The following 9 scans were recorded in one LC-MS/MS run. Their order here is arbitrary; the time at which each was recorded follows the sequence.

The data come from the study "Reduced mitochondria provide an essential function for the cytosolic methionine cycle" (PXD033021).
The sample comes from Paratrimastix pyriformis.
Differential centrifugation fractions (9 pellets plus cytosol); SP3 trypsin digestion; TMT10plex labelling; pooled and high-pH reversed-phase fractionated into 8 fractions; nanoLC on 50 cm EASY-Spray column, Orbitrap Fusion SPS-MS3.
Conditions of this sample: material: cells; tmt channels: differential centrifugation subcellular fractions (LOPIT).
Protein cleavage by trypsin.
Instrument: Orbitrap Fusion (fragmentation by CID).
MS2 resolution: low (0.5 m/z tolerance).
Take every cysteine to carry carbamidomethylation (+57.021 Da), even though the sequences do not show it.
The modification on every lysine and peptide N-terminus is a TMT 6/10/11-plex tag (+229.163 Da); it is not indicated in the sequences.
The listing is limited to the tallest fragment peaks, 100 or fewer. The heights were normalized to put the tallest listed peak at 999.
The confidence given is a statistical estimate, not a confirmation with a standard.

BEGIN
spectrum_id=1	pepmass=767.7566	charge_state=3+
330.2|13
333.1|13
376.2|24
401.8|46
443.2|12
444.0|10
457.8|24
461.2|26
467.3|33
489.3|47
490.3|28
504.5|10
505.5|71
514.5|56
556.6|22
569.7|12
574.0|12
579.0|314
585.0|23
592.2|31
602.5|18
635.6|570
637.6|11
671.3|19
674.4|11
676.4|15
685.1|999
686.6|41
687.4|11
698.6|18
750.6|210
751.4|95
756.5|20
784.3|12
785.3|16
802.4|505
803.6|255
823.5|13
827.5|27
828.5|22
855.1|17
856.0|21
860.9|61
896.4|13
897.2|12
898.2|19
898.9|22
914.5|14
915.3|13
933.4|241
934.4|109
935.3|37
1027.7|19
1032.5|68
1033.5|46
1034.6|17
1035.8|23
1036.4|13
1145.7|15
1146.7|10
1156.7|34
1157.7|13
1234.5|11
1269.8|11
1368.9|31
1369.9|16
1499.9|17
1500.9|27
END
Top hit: LNQLESLELVMPIMQTGR (0.99)
Fragment matches: 401.8 y7^2+; 461.2 y4; 467.3 y8^2+; 579.0 b8^2+; 592.2 y5; 635.6 b9^2+; 685.1 b10^2+; 750.6 b11^2+; 802.4 y7; 827.5 b5; 856.0 b13^2+; 933.4 y8; 934.4 y8 isotope; 1032.5 y9; 1033.5 y9 isotope; 1035.8 b16^2+; 1156.7 b8; 1157.7 b8 isotope; 1368.9 b10; 1369.9 b10 isotope
Elution time: 161.3 minutes

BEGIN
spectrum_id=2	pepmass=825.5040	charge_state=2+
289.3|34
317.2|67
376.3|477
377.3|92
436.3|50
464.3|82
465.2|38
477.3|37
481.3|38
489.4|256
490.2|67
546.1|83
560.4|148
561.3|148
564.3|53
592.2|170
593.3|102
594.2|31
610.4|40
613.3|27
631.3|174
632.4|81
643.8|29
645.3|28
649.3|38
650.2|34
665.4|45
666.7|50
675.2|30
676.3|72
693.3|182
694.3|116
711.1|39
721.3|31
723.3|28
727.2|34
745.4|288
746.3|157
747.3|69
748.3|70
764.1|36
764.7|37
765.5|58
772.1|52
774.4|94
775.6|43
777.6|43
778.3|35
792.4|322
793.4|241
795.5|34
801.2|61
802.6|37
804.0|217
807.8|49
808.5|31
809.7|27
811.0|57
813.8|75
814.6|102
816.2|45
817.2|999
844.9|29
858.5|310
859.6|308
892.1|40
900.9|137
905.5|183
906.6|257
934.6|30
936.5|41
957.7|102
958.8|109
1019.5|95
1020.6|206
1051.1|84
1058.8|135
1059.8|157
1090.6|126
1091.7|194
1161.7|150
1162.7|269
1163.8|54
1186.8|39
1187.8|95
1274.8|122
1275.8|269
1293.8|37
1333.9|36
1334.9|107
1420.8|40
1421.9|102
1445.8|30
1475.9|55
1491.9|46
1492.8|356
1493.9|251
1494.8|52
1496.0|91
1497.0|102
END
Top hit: SFQTVLNAAIK (0.99)
Fragment matches: 289.3 a1; 317.2 b1; 376.3 y1; 377.3 y1 isotope; 436.3 a2; 464.3 b2; 489.4 y2; 490.2 y2 isotope; 560.4 y3; 564.3 a3; 592.2 b3; 631.3 y4; 632.4 y4 isotope; 665.4 a4; 676.3 b4-17; 693.3 b4; 745.4 y5; 746.3 y5 isotope; 774.4 b5-18; 775.6 b5-18 isotope; 792.4 b5; 858.5 y6; 905.5 b6; 957.7 y7; 1019.5 b7; 1058.8 y8; 1090.6 b8; 1161.7 b9; 1274.8 b10; 1333.9 y10
Elution time: 116.4 minutes

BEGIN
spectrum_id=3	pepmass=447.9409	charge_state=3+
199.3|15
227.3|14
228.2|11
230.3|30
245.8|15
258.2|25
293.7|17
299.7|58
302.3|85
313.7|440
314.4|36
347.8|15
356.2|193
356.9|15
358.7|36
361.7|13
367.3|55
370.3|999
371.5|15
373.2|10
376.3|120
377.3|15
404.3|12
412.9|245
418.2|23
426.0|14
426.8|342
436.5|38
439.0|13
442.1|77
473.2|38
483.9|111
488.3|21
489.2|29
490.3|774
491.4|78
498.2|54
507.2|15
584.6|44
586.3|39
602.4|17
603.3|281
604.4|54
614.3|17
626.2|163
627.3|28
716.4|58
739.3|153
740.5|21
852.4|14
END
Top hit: VMAAHNIK (0.99)
Fragment matches: 370.3 b5^2+; 376.3 y1; 377.3 y1 isotope; 418.2 b6-18^2+; 426.8 b6^2+; 483.9 b7^2+; 489.2 y2; 586.3 y3-17; 603.3 y3; 604.4 y3 isotope; 739.3 b5
Elution time: 59.2 minutes

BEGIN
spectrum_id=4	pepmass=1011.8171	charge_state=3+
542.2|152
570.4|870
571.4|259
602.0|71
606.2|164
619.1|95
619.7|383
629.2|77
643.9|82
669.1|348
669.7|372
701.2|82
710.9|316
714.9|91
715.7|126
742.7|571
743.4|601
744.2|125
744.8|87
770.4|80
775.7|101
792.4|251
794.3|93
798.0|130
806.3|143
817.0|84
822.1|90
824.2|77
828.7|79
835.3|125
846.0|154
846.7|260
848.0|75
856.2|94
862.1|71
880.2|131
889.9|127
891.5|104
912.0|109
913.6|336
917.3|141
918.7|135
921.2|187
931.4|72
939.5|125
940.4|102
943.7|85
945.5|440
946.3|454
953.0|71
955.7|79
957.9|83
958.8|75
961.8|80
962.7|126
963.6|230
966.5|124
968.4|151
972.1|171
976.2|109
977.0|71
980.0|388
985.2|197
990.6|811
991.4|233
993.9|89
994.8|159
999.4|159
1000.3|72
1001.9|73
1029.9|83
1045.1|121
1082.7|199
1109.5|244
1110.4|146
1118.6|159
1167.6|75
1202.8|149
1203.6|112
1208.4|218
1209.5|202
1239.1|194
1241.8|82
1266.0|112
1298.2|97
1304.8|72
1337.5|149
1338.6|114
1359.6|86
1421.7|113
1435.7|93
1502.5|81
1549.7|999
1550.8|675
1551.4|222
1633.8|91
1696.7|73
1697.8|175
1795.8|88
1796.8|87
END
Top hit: GWELMVHGVVM(+15.99)PEDVTSEYSGYFR (0.99)
Fragment matches: 542.2 y4; 570.4 b8^2+; 619.7 b9^2+; 629.2 y5; 669.7 b10^2+; 743.4 b11^2+; 775.7 y13^2+; 792.4 y6; 856.2 b13^2+; 913.6 b14^2+; 945.5 b6; 1045.1 y18^2+; 1082.7 b7; 1109.5 y9; 1110.4 y9 isotope; 1208.4 y10; 1209.5 y10 isotope; 1549.7 y13; 1550.8 y13 isotope; 1696.7 y14; 1795.8 y15; 1796.8 y15 isotope
Elution time: 138.6 minutes

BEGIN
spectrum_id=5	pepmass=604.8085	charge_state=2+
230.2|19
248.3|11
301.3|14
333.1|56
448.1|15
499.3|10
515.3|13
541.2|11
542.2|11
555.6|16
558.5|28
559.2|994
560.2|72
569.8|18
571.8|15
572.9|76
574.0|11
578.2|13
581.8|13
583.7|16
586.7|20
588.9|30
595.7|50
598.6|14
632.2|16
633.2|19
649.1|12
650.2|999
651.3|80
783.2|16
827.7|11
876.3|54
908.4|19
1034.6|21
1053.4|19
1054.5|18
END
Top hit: AFSDPESAR (0.98)
Fragment matches: 333.1 y3; 559.2 y5; 560.2 y5 isotope; 595.7 precursor-18^2+; 650.2 b4; 651.3 b4 isotope; 876.3 b6; 1034.6 b8
Elution time: 54.8 minutes

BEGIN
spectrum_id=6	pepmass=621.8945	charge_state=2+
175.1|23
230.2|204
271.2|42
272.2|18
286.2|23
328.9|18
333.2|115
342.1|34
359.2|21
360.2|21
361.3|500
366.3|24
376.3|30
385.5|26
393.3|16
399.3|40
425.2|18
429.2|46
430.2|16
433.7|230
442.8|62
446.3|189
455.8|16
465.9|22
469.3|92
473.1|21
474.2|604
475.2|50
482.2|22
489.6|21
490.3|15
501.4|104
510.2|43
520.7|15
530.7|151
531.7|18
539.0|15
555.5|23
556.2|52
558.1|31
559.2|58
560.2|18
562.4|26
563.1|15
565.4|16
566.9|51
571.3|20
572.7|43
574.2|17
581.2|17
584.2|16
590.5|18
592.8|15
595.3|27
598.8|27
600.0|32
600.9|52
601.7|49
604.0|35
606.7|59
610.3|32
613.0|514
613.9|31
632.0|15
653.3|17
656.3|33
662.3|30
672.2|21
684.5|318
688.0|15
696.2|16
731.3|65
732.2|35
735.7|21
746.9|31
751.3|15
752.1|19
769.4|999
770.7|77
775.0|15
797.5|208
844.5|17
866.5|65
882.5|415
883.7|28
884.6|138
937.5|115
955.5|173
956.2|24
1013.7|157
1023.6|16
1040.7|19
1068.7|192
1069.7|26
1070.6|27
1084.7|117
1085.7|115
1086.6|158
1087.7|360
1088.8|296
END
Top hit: MLPLISAIR (0.99)
Fragment matches: 175.1 y1; 333.2 a1; 359.2 y3; 361.3 b1; 429.2 y4-17; 430.2 y4-17 isotope; 446.3 y4 or a2; 474.2 b2; 475.2 b2 isotope; 559.2 y5; 560.2 y5 isotope; 571.3 b3; 613.0 precursor-18^2+; 684.5 b4; 769.4 y7; 797.5 b5; 866.5 b6-18; 882.5 y8; 883.7 y8 isotope; 884.6 b6; 937.5 b7-18; 955.5 b7; 1068.7 b8; 1069.7 b8 isotope
Elution time: 126.7 minutes

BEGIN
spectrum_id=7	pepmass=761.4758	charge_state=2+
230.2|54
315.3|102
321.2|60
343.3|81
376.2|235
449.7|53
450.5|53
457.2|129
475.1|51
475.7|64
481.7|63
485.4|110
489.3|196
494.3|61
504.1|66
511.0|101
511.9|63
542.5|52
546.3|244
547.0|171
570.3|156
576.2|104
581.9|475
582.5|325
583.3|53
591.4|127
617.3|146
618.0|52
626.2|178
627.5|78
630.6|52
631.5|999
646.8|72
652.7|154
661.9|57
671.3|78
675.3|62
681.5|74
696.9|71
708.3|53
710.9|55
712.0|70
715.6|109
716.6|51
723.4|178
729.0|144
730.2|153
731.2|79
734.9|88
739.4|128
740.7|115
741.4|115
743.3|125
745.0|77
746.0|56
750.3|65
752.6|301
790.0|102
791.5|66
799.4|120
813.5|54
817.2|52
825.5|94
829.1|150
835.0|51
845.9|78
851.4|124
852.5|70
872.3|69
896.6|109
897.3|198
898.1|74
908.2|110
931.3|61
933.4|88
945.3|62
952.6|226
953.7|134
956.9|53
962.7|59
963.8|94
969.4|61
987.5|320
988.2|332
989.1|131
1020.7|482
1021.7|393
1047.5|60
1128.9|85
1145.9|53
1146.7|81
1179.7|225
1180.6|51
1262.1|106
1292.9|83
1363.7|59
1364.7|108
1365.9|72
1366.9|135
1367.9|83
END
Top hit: INLTQFTVK (0.99)
Fragment matches: 315.3 a1; 343.3 b1; 376.2 y1; 457.2 b2; 570.3 b3; 576.2 y3; 671.3 b4; 723.4 y4; 752.6 precursor-18^2+; 799.4 b5; 851.4 y5; 852.5 y5 isotope; 952.6 y6; 953.7 y6 isotope; 1146.7 b8; 1179.7 y8; 1180.6 y8 isotope
Elution time: 115.6 minutes

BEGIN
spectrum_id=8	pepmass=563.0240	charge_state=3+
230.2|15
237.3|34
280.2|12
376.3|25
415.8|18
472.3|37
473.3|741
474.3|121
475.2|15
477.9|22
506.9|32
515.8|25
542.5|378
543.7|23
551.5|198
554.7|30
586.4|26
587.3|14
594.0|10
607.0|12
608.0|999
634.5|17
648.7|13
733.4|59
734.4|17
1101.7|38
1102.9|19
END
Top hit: LYQVPLSAIPK (0.99)
Fragment matches: 237.3 y2^2+; 376.3 y1; 472.3 b6^2+; 473.3 y2; 474.3 y2 isotope; 477.9 y7^2+; 506.9 b7-18^2+; 515.8 b7^2+; 542.5 b8-18^2+; 551.5 b8^2+; 586.4 y3; 608.0 b9^2+; 733.4 b4; 734.4 b4 isotope; 1101.7 b8
Elution time: 122.0 minutes

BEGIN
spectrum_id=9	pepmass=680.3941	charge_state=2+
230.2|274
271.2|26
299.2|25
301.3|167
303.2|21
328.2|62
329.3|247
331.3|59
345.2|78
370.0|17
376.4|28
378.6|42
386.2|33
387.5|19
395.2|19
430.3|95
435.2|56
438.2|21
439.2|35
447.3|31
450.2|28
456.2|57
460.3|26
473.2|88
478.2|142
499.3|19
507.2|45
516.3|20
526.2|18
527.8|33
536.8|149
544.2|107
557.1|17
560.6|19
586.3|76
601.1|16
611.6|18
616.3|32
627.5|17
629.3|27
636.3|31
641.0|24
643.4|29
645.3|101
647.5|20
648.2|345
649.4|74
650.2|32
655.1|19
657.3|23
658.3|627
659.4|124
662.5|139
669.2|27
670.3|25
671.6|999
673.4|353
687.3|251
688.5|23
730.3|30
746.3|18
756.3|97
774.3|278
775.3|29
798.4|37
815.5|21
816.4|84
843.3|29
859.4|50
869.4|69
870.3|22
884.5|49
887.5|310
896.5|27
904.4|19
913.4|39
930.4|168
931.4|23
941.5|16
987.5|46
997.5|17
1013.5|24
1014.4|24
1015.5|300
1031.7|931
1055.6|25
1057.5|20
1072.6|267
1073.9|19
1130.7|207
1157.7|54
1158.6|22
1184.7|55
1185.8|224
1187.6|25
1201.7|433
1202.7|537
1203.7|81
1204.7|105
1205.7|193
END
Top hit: VTNETIQGIR (0.99)
Fragment matches: 271.2 y2-17; 301.3 a1; 328.2 y3-17; 329.3 b1; 345.2 y3; 430.3 b2; 456.2 y4-17; 473.2 y4; 544.2 b3; 586.3 y5; 645.3 a4; 671.6 precursor-18^2+; 673.4 b4; 687.3 y6; 688.5 y6 isotope; 756.3 b5-18; 774.3 b5; 775.3 b5 isotope; 798.4 y7-18; 816.4 y7; 869.4 b6-18; 887.5 b6; 913.4 y8-17; 930.4 y8; 931.4 y8 isotope; 1013.5 y9-18; 1014.4 y9-17; 1015.5 b7; 1031.7 y9; 1055.6 b8-17; 1072.6 b8; 1157.7 a9; 1185.8 b9
Elution time: 69.3 minutes